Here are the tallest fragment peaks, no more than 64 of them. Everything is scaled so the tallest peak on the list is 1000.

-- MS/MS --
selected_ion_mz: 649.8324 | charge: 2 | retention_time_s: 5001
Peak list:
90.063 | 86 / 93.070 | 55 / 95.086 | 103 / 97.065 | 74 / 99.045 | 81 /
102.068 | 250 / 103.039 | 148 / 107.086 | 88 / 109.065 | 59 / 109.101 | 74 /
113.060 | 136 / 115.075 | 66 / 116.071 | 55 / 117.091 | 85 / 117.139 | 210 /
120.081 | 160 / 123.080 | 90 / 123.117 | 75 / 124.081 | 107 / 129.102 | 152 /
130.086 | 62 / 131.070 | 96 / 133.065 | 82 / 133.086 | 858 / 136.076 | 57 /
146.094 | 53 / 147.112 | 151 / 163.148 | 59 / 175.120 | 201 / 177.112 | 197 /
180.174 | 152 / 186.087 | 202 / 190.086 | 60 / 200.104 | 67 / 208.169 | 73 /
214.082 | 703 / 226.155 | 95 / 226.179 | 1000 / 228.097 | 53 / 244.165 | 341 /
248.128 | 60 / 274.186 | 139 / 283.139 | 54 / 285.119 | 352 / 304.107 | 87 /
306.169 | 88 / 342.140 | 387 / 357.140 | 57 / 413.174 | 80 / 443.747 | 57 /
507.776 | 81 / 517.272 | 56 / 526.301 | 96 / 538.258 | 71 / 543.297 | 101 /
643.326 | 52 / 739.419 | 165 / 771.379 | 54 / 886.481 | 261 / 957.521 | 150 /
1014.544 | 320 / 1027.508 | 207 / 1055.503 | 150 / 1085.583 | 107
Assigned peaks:
147.112 → y(1)
244.165 → y(2)
526.301 → y(6)
739.419 → y(8)
886.481 → y(9)
443.747 → y(9) 2+
957.521 → y(10)
1014.544 → y(11)
507.776 → y(11) 2+
1085.583 → y(12)
543.297 → y(12) 2+
214.082 → b(3)
285.119 → b(4)
342.140 → b(5)
413.174 → b(6)
1055.503 → b(13)
129.102 → y(1)-H2O
130.086 → y(1)-NH3
226.155 → y(2)-H2O
186.087 → a(3)
1027.508 → a(13)
200.104 → int GAA
283.139 → int PGGA
120.081 → immonium F
Ranked matches:
1. [Formyl]-GGAAGAFGRPGGAPK (confidence 90%)
Precursor mass error: -1.9 ppm; Share of listed intensity explained: 45%; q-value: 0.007; Protein match: Translation initiation factor IF-2 (infB, I7FJV9); Taxon: Mycolicibacterium smegmatis; Precursor neutral mass: 1297.650 Da; Residues whose order the peaks leave open: G1-A3, G8-R9, P10-A13

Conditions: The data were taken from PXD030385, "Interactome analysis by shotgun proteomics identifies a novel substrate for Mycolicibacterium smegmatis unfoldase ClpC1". The sample was obtained from Mycolicibacterium smegmatis MC2 155. The sample: strain: MC2155; treatment: anti-FLAG co-immunoprecipitation. Digestion enzyme: trypsin. Instrument | Q Exactive.